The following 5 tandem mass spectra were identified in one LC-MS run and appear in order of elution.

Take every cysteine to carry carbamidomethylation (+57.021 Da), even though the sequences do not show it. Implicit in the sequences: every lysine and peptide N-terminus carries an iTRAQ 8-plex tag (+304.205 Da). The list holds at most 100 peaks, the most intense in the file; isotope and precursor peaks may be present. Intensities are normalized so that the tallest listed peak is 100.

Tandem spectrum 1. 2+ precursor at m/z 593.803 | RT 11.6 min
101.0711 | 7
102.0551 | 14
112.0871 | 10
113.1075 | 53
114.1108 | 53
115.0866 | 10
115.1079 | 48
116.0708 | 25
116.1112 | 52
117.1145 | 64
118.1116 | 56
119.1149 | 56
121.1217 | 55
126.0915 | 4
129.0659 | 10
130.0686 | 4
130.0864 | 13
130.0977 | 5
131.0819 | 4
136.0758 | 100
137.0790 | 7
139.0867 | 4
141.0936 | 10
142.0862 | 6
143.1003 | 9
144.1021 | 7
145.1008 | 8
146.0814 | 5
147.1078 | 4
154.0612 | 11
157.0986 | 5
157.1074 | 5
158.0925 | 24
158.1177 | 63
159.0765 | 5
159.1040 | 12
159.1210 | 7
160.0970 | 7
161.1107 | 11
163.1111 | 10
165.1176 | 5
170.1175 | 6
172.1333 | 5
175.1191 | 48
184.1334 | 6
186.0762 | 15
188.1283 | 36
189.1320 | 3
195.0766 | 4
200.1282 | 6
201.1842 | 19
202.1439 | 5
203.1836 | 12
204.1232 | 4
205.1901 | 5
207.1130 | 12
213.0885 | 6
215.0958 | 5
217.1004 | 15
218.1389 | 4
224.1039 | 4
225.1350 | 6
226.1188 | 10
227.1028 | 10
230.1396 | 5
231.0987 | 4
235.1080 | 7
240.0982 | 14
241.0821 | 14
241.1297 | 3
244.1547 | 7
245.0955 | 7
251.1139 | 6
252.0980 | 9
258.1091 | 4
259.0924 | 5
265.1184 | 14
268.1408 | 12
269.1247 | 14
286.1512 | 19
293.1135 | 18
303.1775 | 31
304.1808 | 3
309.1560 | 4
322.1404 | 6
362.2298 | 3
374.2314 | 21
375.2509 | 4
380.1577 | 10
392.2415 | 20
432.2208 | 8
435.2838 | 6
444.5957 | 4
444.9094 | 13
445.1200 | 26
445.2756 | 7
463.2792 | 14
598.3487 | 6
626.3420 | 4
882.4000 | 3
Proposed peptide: SAYEEQR
Certainty: firm, 99%
Neutral mass: 1185.591 Da
Fragment assignments:
imm(Q): 101.07
imm(E): 102.06
imm(R-NH3): 112.09
tag reporter: 113.11
tag reporter: 114.11
tag reporter: 115.11
tag reporter: 116.11
tag reporter: 117.11
tag reporter: 118.11
tag reporter: 119.11
tag reporter: 121.12
imm(Y): 136.08
imm(Y) 13C: 137.08
y1-H2O: 157.11
y1-NH3: 158.09
y1: 175.12
y2-NH3: 286.15
y2: 303.18
y2 13C: 304.18
b1: 392.24
y3: 432.22
a2: 435.28
b2-H2O: 445.28
b2: 463.28
a3: 598.35
b3: 626.34

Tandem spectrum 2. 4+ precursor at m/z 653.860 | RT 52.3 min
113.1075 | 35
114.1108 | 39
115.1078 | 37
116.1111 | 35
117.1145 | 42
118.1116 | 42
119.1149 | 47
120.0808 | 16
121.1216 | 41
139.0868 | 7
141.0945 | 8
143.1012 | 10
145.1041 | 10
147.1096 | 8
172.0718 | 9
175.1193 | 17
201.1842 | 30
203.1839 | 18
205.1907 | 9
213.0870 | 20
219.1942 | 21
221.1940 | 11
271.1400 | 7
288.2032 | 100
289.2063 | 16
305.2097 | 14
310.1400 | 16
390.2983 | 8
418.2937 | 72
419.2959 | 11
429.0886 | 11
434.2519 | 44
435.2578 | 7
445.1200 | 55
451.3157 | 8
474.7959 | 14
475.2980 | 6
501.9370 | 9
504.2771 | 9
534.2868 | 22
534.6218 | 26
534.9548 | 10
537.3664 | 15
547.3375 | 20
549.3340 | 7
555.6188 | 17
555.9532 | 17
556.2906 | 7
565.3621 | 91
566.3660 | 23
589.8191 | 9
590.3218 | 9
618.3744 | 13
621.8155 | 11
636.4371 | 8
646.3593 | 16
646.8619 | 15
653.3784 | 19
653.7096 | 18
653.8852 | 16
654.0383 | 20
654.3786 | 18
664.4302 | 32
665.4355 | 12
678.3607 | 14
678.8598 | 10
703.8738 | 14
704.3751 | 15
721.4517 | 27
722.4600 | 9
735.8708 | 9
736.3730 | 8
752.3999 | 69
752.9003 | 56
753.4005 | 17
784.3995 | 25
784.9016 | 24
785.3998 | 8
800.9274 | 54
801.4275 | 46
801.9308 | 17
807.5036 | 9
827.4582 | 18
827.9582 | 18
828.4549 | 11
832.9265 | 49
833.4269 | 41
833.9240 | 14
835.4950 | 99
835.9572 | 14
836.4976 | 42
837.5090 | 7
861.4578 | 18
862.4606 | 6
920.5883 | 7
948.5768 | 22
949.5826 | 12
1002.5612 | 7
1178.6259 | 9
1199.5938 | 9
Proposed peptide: LFVGNLPPDITEEEM[+15.9949]RK
Certainty: firm, 99%
Neutral mass: 2611.411 Da
Fragment assignments:
tag reporter: 113.11
tag reporter: 114.11
tag reporter: 115.11
tag reporter: 116.11
tag reporter: 117.11
tag reporter: 118.11
tag reporter: 119.11
tag reporter: 121.12
internal VGN: 271.14
whole tag: 305.21
internal PPD: 310.14
a1: 390.30
b1: 418.29
b1 13C: 419.30
y1: 451.32
a2: 537.37
y11^3+: 555.62
y11^3+ 13C: 555.95
y11^3+ 13C2: 556.29
b2: 565.36
b2 13C: 566.37
y7-CH4SO^2+: 589.82
y7-CH4SO^2+ 13C: 590.32
y7^2+: 621.82
a3: 636.44
y8-CH4SO^2+: 646.36
y8-CH4SO^2+ 13C: 646.86
b3: 664.43
b3 13C: 665.44
y8^2+: 678.36
y8^2+ 13C: 678.86
y9-CH4SO^2+: 703.87
y9-CH4SO^2+ 13C: 704.38
b4: 721.45
b4 13C: 722.46
y9^2+: 735.87
y9^2+ 13C: 736.37
y10-CH4SO^2+: 752.40
y10-CH4SO^2+ 13C: 752.90
y10-CH4SO^2+ 13C2: 753.40
y10^2+: 784.40
y10^2+ 13C: 784.90
y10^2+ 13C2: 785.40
y11-CH4SO^2+: 800.93
y11-CH4SO^2+ 13C: 801.43
y11-CH4SO^2+ 13C2: 801.93
a5: 807.50
y11^2+: 832.93
y11^2+ 13C: 833.43
y11^2+ 13C2: 833.92
b5: 835.50
b5 13C: 836.50
b5 13C2: 837.51
a6: 920.59
b6: 948.58
b6 13C: 949.58
y7-CH4SO: 1178.63

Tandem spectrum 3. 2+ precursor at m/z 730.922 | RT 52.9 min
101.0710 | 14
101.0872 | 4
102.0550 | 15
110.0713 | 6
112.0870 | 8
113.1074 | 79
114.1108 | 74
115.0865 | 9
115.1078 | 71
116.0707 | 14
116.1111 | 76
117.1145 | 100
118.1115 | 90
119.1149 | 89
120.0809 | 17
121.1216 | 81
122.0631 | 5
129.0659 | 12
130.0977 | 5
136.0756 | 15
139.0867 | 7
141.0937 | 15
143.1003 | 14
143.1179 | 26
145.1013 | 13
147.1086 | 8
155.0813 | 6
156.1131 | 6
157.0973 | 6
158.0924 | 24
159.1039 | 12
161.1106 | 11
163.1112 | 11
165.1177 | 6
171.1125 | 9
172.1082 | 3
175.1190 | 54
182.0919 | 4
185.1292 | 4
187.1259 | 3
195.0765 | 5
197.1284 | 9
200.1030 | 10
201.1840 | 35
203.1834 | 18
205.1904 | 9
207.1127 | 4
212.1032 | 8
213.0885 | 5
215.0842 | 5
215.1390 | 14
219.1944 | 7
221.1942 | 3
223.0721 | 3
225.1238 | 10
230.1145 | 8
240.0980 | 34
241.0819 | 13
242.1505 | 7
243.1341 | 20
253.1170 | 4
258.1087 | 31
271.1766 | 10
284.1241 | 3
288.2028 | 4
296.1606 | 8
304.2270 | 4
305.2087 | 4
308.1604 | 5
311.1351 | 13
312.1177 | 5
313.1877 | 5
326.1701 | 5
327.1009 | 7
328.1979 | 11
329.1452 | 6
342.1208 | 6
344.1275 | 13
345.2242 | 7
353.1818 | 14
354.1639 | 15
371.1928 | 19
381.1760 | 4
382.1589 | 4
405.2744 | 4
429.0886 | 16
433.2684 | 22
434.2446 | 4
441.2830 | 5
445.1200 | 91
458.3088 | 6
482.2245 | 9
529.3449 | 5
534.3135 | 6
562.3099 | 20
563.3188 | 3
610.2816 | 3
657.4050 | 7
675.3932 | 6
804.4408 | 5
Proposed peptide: QELEQALGIR
Certainty: firm, 99%
Neutral mass: 1459.829 Da
Fragment assignments:
imm(Q): 101.07
imm(E): 102.06
imm(R-NH3): 112.09
tag reporter: 113.11
tag reporter: 114.11
tag reporter: 115.11
tag reporter: 116.11
tag reporter: 117.11
tag reporter: 118.11
tag reporter: 119.11
tag reporter: 121.12
y1-NH3: 158.09
y1: 175.12
y2-NH3: 271.18
y2: 288.20
whole tag: 305.21
y3-NH3: 328.20
y3: 345.22
a1: 405.27
b1: 433.27
y4-NH3: 441.28
y4: 458.31
y5: 529.34
a2: 534.31
b2: 562.31
b2 13C: 563.32
y6: 657.41
b3: 675.39
b4: 804.44

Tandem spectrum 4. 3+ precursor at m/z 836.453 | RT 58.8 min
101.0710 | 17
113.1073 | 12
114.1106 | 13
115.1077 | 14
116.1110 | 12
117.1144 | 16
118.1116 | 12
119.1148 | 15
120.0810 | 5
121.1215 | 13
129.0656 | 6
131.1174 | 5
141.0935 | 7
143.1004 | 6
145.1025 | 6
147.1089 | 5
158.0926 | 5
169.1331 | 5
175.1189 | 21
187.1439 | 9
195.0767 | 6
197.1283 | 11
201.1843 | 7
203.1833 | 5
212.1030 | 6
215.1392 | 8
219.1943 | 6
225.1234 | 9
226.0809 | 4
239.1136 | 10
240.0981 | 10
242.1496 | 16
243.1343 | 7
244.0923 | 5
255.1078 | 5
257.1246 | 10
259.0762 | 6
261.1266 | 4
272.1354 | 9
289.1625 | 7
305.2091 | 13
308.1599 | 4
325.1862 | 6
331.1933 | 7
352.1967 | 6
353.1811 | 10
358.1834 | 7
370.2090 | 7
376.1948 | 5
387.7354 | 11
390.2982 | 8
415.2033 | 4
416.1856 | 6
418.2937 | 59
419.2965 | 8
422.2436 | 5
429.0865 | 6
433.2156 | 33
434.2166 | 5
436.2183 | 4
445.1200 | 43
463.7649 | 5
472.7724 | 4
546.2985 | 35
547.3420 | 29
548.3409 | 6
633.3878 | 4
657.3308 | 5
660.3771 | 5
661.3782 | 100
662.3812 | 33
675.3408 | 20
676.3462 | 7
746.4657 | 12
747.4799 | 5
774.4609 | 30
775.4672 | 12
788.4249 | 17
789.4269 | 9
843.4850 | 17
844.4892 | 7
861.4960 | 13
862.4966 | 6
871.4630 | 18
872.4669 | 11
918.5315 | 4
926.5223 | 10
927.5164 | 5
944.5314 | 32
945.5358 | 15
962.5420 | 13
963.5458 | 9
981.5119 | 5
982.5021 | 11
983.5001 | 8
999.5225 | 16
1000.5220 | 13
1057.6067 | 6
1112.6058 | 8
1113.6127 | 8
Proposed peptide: IENISTLQQLQM[+15.9949]LELGSNR
Certainty: firm, 99%
Neutral mass: 2506.337 Da
Fragment assignments:
imm(Q): 101.07
tag reporter: 113.11
tag reporter: 114.11
tag reporter: 115.11
tag reporter: 116.11
tag reporter: 117.11
tag reporter: 118.11
tag reporter: 119.11
tag reporter: 121.12
y1-NH3: 158.09
y1: 175.12
internal TL-CO: 187.14
internal TL-H2O: 197.13
internal TL: 215.14
internal LE-H2O: 225.12
internal EN-H2O: 226.08
internal LQ: 242.15
internal LE: 243.13
internal EN: 244.09
internal QQ: 257.12
internal M[+15.9949]L: 261.13
y2-NH3: 272.14
y2: 289.16
whole tag: 305.21
y3-H2O: 358.18
internal LQQ: 370.21
y3: 376.19
a1: 390.30
y4-H2O: 415.20
y4-NH3: 416.19
b1: 418.29
b1 13C: 419.30
y4: 433.22
y4 13C: 434.22
y5: 546.30
b2: 547.34
b2 13C: 548.34
a3: 633.39
y6-H2O: 657.33
b3: 661.38
b3 13C: 662.38
y6: 675.34
y6 13C: 676.35
a4: 746.47
a4 13C: 747.48
b4: 774.46
b4 13C: 775.47
y7: 788.42
y7 13C: 789.43
b5-H2O: 843.49
b5-H2O 13C: 844.49
b5: 861.50
b5 13C: 862.50
y8-CH4SO: 871.46
y8-CH4SO 13C: 872.47
b6-H2O: 944.53
b6-H2O 13C: 945.54
b6: 962.54
b6 13C: 963.55
y9-CH4SO: 999.52
y9-CH4SO 13C: 1000.52
b7-H2O: 1057.61
y10-CH4SO: 1112.61
y10-CH4SO 13C: 1113.61

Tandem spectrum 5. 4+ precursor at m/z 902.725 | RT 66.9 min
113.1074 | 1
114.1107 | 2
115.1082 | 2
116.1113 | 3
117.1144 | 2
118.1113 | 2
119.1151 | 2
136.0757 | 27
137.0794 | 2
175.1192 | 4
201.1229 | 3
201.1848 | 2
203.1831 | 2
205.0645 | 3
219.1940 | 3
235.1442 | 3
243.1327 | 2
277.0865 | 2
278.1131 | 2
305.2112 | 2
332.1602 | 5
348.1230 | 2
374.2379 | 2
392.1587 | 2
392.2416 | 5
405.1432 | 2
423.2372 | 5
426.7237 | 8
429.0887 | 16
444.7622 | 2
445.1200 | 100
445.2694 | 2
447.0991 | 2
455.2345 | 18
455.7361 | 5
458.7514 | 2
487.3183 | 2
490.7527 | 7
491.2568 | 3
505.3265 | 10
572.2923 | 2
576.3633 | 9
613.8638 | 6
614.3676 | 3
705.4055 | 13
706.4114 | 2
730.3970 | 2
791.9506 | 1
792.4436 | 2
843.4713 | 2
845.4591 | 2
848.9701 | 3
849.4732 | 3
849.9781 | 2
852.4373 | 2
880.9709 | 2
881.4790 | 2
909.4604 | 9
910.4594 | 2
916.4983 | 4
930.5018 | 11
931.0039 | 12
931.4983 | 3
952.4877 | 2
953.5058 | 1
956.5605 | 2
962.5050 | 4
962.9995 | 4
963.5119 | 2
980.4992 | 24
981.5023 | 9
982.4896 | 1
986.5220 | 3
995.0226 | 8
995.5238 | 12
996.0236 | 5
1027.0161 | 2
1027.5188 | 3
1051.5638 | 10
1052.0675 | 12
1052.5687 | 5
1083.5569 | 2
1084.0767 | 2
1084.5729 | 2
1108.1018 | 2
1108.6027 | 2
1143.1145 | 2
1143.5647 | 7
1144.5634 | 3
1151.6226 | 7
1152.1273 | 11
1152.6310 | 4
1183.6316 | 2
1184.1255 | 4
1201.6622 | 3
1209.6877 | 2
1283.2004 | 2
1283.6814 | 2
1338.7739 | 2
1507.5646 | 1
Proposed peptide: SIAEM[+15.9949]GAYVSLLEYNNIEGM[+15.9949]ILLSELSRR
Certainty: good, 90%
Neutral mass: 3606.871 Da
Fragment assignments:
tag reporter: 113.11
tag reporter: 114.11
tag reporter: 115.11
tag reporter: 116.11
tag reporter: 117.11
tag reporter: 118.11
tag reporter: 119.12
imm(Y): 136.08
imm(Y) 13C: 137.08
y1: 175.12
whole tag: 305.21
internal AEM[+15.9949]: 348.12
internal YNN: 392.16
b1: 392.24
internal AEM[+15.9949]G: 405.14
b2-H2O: 487.32
b2: 505.33
b3: 576.36
b4: 705.41
b4 13C: 706.41
y6-NH3: 730.40
y7-NH3: 843.47
b6-CH4SO: 845.46
y15-CH4SO^2+: 848.97
y15-CH4SO^2+ 13C: 849.47
y15-CH4SO^2+ 13C2: 849.98
b5: 852.44
y15^2+: 880.97
a6: 881.48
b6: 909.46
b6 13C: 910.46
b7-CH4SO: 916.50
y16-CH4SO^2+: 930.50
y16-CH4SO^2+ 13C: 931.00
y16-CH4SO^2+ 13C2: 931.50
y16-H2O^2+: 953.51
y8-NH3: 956.56
y16^2+: 962.51
y16^2+ 13C: 963.00
y16^2+ 13C2: 963.51
b7: 980.50
b7 13C: 981.50
b7 13C2: 982.49
y17-CH4SO^2+: 995.02
y17-CH4SO^2+ 13C: 995.52
y17-CH4SO^2+ 13C2: 996.02
y17^2+: 1027.02
y17^2+ 13C: 1027.52
y18-CH4SO^2+: 1051.56
y18-CH4SO^2+ 13C: 1052.07
y18-CH4SO^2+ 13C2: 1052.57
y18^2+: 1083.56
y18^2+ 13C: 1084.08
y18^2+ 13C2: 1084.57
b8: 1143.56
b8 13C: 1144.56
y20-CH4SO^2+: 1151.62
y20-CH4SO^2+ 13C: 1152.13
y20-CH4SO^2+ 13C2: 1152.63
y20^2+: 1183.63
y20^2+ 13C: 1184.13

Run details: Source organism: Rattus rattus. Sample conditions: material: INS-1E insulinoma cells; strain: INS-1E. Protease: trypsin. Acquisition details: instrument LTQ Orbitrap Velos, fragmentation HCD.